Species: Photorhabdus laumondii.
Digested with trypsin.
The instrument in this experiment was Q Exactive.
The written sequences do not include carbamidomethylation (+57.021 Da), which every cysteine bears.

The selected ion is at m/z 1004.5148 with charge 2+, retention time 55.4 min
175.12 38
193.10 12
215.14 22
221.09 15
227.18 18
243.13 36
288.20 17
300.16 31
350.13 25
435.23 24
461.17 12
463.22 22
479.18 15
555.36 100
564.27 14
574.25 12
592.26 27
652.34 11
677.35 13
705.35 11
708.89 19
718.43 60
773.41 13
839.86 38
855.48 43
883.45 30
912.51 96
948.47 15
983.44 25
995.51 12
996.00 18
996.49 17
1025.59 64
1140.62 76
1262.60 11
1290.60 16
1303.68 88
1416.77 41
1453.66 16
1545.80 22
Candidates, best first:
1) LEGYELYDLGHYPAVIR (confidence 99%)
Precursor error: +2.4 ppm | Share of listed intensity explained: 93% | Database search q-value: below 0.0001 | Source protein: Gamma-glutamylcyclotransferase family protein YtfP (GPY51_13505, A0A6L9JP24) | Residues: 30-46 | Species: Photorhabdus laumondii | Precursor neutral mass: 2007.015 Da | Order not fixed by the main ion series: L1-E2, P13-V15
Interpreted peaks: {"y1": 175.12, "int. GY-CO": 193.10, "a2": 215.14, "int. GY": 221.09, "b2": 243.13, "y2": 288.20, "b3": 300.16, "int. EGY": 350.13, "a4": 435.23, "b4": 463.22, "int. EGYE": 479.18, "y5": 555.36, "a5": 564.27, "b5-H2O": 574.25, "b5": 592.26, "y11^2+": 652.34, "a6": 677.35, "b6": 705.35, "y12^2+": 708.89, "y6": 718.43, "y13^2+": 773.41, "y7": 855.48, "y15^2+": 883.45, "y8": 912.51, "b8": 983.44, "precursor-H2O^2+": 995.51, "precursor-NH3^2+": 996.00, "precursor-NH3^2+ isotope": 996.49, "y9": 1025.59, "y10": 1140.62, "a11": 1262.60, "b11": 1290.60, "y11": 1303.68, "y12": 1416.77, "b12": 1453.66, "y13": 1545.80}